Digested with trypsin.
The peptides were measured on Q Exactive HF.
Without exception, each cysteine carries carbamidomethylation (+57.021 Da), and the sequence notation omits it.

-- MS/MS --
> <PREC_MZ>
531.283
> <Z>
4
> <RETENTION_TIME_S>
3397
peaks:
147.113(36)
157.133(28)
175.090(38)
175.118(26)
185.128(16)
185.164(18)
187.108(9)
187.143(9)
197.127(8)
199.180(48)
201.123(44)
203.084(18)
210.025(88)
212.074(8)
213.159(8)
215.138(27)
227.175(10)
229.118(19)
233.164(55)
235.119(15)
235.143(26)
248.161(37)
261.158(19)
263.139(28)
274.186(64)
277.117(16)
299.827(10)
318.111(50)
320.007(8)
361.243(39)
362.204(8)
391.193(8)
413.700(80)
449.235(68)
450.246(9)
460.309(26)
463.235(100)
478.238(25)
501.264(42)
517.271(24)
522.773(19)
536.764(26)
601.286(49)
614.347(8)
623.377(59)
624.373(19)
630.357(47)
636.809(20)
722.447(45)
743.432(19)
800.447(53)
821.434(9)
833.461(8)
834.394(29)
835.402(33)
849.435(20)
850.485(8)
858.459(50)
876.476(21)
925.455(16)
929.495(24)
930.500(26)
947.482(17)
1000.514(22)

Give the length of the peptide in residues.
The peptide has 19 residues.

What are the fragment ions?
147.113  y1
248.161  y2
361.243  y3
460.309  y4
623.377  y5
722.447  y6
478.238  b5
413.700  b8(2+)
925.455  b9
463.235  b9(2+)
536.764  b10(2+)
601.286  b11(2+)
636.809  b12(2+)
833.461  y7-17
450.246  a5
362.204  internal VYV
391.193  internal QVY

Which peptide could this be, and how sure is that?
1) PGSVHPHNVFEAQVYVLTK	confident

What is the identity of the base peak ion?
The ion at m/z 463.235 is b9(2+), corresponding to the first 9 residues (PGSVHPHNV), charge 2+.

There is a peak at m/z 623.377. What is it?
That peak, m/z 623.377, is y5: the last 5 residues (YVLTK), charge 1+.

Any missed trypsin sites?
No missed sites.